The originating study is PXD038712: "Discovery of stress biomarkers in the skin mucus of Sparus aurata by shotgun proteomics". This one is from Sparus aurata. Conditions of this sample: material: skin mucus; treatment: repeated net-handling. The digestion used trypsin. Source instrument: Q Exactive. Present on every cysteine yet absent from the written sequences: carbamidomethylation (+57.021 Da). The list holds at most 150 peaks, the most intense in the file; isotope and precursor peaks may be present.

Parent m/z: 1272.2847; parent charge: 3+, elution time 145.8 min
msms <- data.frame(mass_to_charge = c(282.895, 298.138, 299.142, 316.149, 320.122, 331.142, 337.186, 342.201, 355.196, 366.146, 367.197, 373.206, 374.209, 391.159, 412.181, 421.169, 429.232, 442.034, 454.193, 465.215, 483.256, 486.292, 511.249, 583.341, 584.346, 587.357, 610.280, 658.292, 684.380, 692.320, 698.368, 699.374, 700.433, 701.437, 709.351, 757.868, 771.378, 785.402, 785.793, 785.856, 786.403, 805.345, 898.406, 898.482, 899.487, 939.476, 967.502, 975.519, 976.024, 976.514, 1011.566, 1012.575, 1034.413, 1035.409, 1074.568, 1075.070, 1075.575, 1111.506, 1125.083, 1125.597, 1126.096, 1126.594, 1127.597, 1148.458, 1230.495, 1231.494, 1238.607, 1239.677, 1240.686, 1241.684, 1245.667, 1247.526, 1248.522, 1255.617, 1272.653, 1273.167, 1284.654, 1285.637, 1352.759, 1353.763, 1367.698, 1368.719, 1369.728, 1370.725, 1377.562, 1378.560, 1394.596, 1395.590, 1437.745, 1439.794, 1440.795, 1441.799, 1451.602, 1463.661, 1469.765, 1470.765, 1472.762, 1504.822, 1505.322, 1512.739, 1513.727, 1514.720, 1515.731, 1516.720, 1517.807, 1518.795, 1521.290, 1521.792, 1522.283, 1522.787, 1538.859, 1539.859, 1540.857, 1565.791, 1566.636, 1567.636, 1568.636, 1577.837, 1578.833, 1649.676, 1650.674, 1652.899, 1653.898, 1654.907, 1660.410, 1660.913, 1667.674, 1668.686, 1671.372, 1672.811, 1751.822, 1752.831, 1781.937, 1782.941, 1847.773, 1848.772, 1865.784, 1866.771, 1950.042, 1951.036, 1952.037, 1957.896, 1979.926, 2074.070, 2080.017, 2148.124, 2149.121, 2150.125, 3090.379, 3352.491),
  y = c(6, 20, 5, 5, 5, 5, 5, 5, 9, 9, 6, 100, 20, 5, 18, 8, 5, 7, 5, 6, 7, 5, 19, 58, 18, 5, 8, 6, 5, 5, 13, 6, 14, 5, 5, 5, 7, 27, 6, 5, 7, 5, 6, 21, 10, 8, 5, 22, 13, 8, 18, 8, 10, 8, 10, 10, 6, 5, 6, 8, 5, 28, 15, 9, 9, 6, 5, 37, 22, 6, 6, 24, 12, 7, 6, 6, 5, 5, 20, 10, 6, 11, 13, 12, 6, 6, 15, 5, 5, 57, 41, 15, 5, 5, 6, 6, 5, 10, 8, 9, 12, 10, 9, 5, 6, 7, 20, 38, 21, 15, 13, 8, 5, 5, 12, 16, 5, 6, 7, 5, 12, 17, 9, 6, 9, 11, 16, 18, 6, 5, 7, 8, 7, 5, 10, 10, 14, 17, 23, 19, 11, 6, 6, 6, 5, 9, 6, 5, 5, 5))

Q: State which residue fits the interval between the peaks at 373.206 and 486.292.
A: The distance between the peaks is 113.086, which fits the residue mass of leucine or isoleucine (L/I), 113.084.

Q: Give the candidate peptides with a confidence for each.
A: FENNKGDNDNVFGDTPTPAENVSILDILSDPIPEK
Probability: 99%
Other possibilities: none close

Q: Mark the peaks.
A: y3 = 373.206, y5 = 583.341, y13 = 1439.794, y13 isotope = 1440.795, y11 = 1239.677, y10 = 1126.594, y7 = 785.402, b11 = 1247.526, y18 = 1950.042, y11 isotope = 1240.686, y18++ = 975.519, y8 = 898.482, y3 isotope = 374.209, int(PAE) = 298.138, y12 = 1352.759, y18 isotope = 1951.036, int(PAENV) = 511.249, y5 isotope = 584.346, b15 isotope = 1668.686, y9 = 1011.566, int(PAEN) = 412.181, y15 = 1652.899, b14 isotope = 1567.636, b15 = 1667.674, y13 2nd isotope = 1441.799, y10 isotope = 1127.597, b12 = 1394.596, b17 = 1865.784, y14 = 1538.859, y18++ isotope = 976.024, y6 = 698.368, b14 = 1566.636, b11 isotope = 1248.522, y18 2nd isotope = 1952.037, y20++ = 1074.568, b9 = 1034.413, b17-H2O isotope = 1848.772, b17-H2O = 1847.773, y8 isotope = 899.487, y12 isotope = 1353.763, y20++ isotope = 1075.070, b11-NH3 = 1230.495, y15 isotope = 1653.898, b10 = 1148.458, y20 = 2148.124, y3-H2O = 355.196, int(FGDT) = 421.169, y9 isotope = 1012.575, int(PTPAEN) = 610.280, b9 isotope = 1035.409, y14 isotope = 1539.859, y16 = 1781.937, y7 isotope = 786.403, y15 2nd isotope = 1654.907, int(PTPA) = 367.197, y21++ = 1125.083, b12-NH3 = 1377.562, y6 isotope = 699.374, y11 2nd isotope = 1241.684, y20 isotope = 2149.121, b11-NH3 isotope = 1231.494, y20++ 2nd isotope = 1075.575, b12-NH3 isotope = 1378.560, y16 isotope = 1782.941, b15-H2O = 1649.676, b3 = 391.159, y20 2nd isotope = 2150.125, y14 2nd isotope = 1540.857, b7 = 805.345, y24++ = 1284.654, b13 = 1451.602, int(FGD) = 320.122, int(PAE) isotope = 299.142, b12 isotope = 1395.590, int(ILD) = 342.201, b14 2nd isotope = 1568.636, int(SILD) = 429.232, int(LSD) = 316.149, y4 = 486.292

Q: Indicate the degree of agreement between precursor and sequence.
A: Calculated m/z 1272.2813 implies an error of +2.7 ppm.